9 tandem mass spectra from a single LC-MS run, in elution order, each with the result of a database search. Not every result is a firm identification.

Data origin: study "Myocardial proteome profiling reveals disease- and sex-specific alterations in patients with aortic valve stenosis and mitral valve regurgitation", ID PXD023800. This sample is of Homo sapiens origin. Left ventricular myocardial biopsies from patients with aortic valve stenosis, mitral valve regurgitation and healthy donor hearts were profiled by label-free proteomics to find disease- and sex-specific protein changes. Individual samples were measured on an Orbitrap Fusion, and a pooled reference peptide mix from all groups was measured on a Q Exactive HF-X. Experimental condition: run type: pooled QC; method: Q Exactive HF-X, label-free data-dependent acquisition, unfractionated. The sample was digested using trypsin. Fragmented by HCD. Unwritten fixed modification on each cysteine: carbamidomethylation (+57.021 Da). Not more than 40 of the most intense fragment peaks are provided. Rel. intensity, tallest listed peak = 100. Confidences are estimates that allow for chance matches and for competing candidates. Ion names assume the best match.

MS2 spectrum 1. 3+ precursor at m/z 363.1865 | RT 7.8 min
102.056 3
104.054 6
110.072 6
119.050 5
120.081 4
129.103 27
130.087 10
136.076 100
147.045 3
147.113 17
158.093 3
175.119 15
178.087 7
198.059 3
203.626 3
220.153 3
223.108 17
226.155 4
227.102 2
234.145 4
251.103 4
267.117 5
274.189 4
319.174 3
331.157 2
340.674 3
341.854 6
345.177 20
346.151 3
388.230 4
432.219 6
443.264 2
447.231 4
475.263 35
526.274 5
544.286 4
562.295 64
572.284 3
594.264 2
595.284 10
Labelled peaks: none
ID: no confident match
Neutral mass: 1086.538 Da

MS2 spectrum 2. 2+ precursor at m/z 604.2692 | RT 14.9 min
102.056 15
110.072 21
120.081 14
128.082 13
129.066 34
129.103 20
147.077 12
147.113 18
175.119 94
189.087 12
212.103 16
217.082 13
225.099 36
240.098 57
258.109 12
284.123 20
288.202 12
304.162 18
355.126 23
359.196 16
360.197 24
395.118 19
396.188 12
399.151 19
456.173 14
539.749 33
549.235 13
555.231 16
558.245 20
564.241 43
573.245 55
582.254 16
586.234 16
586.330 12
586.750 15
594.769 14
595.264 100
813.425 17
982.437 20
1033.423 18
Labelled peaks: 102.056 = a1 | 110.072 = H immonium | 175.119 = y1 | 189.087 = int(TS) | 240.098 = b2-H2O | 258.109 = b2 | 304.162 = y2 | 395.118 = b3 | 539.749 = y9^2+ | 595.264 = p-H2O^2+ | 813.425 = y7 | 1033.423 = b9
ID: EQDTSAHLER + a sodium ion in place of a proton (+21.982 Da) (site open)
Estimated confidence: 0.90
Neutral mass: 1206.524 Da

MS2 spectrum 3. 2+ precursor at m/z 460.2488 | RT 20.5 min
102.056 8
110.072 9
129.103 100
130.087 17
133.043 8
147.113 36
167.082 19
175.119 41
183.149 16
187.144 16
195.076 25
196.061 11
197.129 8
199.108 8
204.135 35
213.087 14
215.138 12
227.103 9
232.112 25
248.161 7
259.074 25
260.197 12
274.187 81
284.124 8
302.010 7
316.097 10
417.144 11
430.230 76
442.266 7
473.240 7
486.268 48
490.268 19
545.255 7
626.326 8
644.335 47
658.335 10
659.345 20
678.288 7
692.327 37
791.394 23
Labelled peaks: 102.056 = E immonium | 129.103 = y1-H2O | 130.087 = y1-NH3 | 147.113 = y1 | 204.135 = y2 | 284.124 = int(PEG) | 430.230 = y4 | 473.240 = b4-NH3 | 490.268 = b4 | 545.255 = y5 | 692.327 = y6 | 791.394 = y7
ID: KVFDPEGK
Estimated confidence: 0.99
Calculated monoisotopic mass: 918.4811 Da
Share of listed intensity explained: 42%
Neutral mass: 918.483 Da

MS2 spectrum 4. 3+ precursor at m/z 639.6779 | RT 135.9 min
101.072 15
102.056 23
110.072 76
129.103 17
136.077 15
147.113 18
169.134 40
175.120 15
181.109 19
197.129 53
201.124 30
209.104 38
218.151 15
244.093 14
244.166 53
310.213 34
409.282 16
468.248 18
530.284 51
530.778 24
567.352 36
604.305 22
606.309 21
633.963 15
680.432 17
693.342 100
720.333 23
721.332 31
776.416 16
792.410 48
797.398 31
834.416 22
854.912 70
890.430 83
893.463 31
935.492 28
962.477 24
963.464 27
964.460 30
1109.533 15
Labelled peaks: 101.072 = Q immonium | 129.103 = y1-H2O | 147.113 = y1 | 169.134 = a2 | 197.129 = b2 | 201.124 = y2-NH3 | 218.151 = y2 | 310.213 = b3 | 409.282 = b4 | 567.352 = b6 | 606.309 = y6 | 680.432 = b7 | 693.342 = y7 | 792.410 = y8 | 893.463 = y9 | 1109.533 = y11
ID: PVIVTGLQDTTVSSDSVAK
Estimated confidence: 0.99
Calculated monoisotopic mass: 1916.0102 Da
Share of listed intensity explained: 40%
Neutral mass: 1916.012 Da

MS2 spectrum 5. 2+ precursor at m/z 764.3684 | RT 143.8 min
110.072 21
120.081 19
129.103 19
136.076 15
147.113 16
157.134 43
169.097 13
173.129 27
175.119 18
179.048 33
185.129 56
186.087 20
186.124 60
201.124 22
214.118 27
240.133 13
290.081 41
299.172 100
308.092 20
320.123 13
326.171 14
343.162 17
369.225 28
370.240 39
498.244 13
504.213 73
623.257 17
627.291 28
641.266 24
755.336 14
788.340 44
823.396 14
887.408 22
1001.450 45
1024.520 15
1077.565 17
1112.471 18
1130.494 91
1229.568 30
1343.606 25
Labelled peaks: 110.072 = H immonium | 120.081 = F immonium | 157.134 = a2 | 179.048 = y1 | 185.129 = b2 | 186.087 = int(AN) | 186.124 = int(NV-CO) | 214.118 = int(NV) | 290.081 = y2-H2O | 299.172 = b3 | 308.092 = y2 | 326.171 = int(PVE) | 343.162 = int(NVE) | 498.244 = int(NVFH) | 504.213 = y4 | 623.257 = y5-H2O | 641.266 = y5 | 788.340 = y6 | 887.408 = y7 | 1001.450 = y8 | 1024.520 = b9 | 1130.494 = y9 | 1229.568 = y10 | 1343.606 = y11
ID: LANVENVFHPVEC
Estimated confidence: 0.99
Calculated monoisotopic mass: 1526.7188 Da
Share of listed intensity explained: 74%
Neutral mass: 1526.722 Da

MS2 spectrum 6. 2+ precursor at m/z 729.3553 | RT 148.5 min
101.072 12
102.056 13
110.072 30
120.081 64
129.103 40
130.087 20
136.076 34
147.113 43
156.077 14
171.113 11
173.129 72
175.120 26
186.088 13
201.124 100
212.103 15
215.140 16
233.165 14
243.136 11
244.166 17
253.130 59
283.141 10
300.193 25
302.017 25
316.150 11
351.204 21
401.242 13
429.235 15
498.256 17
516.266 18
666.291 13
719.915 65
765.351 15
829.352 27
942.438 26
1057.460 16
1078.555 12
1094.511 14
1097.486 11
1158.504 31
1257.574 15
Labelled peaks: 101.072 = Q immonium | 110.072 = H immonium | 156.077 = y1 | 173.129 = a2 | 201.124 = b2 | 253.130 = y2 | 300.193 = b3 | 316.150 = int(VTD) | 401.242 = b4 | 429.235 = int(IVTD) | 498.256 = b5-H2O | 516.266 = b5 | 765.351 = y7-CH4SO | 829.352 = y7 | 942.438 = y8 | 1057.460 = y9 | 1094.511 = y10-CH4SO | 1158.504 = y10 | 1257.574 = y11
ID: SIVTDLVSQM[+15.9949]DPH
Estimated confidence: 0.99
Calculated monoisotopic mass: 1456.6868 Da
Share of listed intensity explained: 52%
Neutral mass: 1456.696 Da

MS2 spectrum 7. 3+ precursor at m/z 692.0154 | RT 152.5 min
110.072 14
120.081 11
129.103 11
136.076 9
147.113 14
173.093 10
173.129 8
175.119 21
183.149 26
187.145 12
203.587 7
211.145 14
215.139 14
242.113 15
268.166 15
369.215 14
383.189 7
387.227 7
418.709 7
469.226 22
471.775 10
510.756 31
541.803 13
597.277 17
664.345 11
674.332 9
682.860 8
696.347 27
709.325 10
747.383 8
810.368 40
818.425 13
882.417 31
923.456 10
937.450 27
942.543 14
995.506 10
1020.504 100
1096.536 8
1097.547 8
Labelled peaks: 129.103 = y1-H2O | 147.113 = y1 | 173.093 = int(AT) | 183.149 = int(PI-CO) | 187.145 = int(IT-CO) | 211.145 = int(PI) | 215.139 = int(IT) | 369.215 = int(ATVP) | 510.756 = y9^2+ | 597.277 = b5 | 696.347 = b6 | 709.325 = y6 | 810.368 = y7 | 923.456 = y8 | 937.450 = b9-H2O | 1020.504 = y9
ID: PNWAQVSATVPITSCSVEK
Estimated confidence: 0.90
Calculated monoisotopic mass: 2073.0201 Da
Share of listed intensity explained: 57%
Neutral mass: 2073.024 Da

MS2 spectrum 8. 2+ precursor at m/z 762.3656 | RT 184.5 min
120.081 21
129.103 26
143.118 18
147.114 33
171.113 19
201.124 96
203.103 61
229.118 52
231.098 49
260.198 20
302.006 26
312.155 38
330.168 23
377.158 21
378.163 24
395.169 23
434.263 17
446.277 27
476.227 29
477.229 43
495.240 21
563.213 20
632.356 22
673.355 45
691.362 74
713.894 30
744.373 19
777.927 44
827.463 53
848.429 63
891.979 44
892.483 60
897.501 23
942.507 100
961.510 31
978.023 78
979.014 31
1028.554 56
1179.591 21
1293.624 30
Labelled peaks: 129.103 = y1-H2O | 147.114 = y1 | 203.103 = a2 | 231.098 = b2 | 260.198 = y2 | 312.155 = int(LSE-H2O) | 330.168 = int(LSE) | 446.277 = y3 | 563.213 = b4 | 632.356 = y4 | 744.373 = y5-NH3 | 848.429 = y6 | 961.510 = y7 | 1179.591 = y8 | 1293.624 = y9
ID: TENW[+31.9898]LSEWWLK
Estimated confidence: 0.90
Calculated monoisotopic mass: 1522.7092 Da
Share of listed intensity explained: 32%
Neutral mass: 1522.717 Da

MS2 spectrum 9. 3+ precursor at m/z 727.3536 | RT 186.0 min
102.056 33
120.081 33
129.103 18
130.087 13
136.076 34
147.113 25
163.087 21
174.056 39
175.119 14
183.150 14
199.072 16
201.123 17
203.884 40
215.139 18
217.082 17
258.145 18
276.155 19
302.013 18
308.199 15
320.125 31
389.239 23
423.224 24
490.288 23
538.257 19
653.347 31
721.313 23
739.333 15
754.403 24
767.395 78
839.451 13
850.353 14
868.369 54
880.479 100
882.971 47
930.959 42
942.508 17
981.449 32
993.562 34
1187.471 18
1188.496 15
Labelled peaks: 102.056 = E immonium | 129.103 = y1-H2O | 130.087 = y1-NH3 | 136.076 = Y immonium | 147.113 = y1 | 163.087 = a1 | 199.072 = int(SE-H2O) | 215.139 = int(TL) | 217.082 = int(SE) | 258.145 = y2-H2O | 276.155 = y2 | 308.199 = int(PPL) | 320.125 = b2 | 389.239 = y3 | 423.224 = int(PPLD) | 490.288 = y4 | 653.347 = y5 | 767.395 = y6 | 880.479 = y7 | 930.959 = y17^2+ | 993.562 = y8
ID: W[+3.9949]EPPLDDGGSEIINYTLEK
Estimated confidence: 0.90
Calculated monoisotopic mass: 2179.0321 Da
Share of listed intensity explained: 58%
Neutral mass: 2179.039 Da